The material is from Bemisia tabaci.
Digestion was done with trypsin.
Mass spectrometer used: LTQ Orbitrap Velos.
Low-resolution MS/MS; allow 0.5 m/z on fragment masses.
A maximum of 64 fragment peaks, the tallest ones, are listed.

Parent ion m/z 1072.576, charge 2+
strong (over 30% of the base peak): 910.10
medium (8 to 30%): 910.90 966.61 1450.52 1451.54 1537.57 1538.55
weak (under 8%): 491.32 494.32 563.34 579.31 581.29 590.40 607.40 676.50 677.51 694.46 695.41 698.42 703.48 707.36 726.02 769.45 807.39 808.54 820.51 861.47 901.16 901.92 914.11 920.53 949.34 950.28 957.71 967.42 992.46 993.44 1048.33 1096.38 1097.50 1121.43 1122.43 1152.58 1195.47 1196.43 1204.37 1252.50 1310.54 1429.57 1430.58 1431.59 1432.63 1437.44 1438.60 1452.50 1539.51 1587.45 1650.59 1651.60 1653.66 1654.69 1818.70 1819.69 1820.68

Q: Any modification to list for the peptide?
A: No, nothing to report.

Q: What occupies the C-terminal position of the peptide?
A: K (lysine).

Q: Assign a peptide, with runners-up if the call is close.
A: VLLPALSPTMEMGTIVSWAK (confidence 99%)

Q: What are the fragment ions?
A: y4+ at 491.32 | y8+ at 861.47 | y9+ at 992.46 | y10+ at 1121.43 | y13+ at 1450.52 | y14+ at 1537.57 | y15+ at 1650.59 | y17+ at 1818.70 | y17++ at 910.10 | y18++ at 966.61 | b6+ at 607.40 | b7+ at 694.46 | b7-H2O+ at 676.50 | b7-H2O+ 13C at 677.51 | b7+ 13C at 695.41 | y9+ 13C at 993.44 | y10+ 13C at 1122.43 | y13+ 13C at 1451.54 | y14+ 13C at 1538.55 | y15+ 13C at 1651.60 | y17+ 13C at 1819.69

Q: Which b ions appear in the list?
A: b6 and b7.

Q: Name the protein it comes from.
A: Acetyltransferase component of pyruvate dehydrogenase complex (BEMITA_LOCUS8955, A0A7S5HG19), residues 79 to 98.

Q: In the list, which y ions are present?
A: y4, y8, y9, y10, y13, y14, y15, y17 and y18.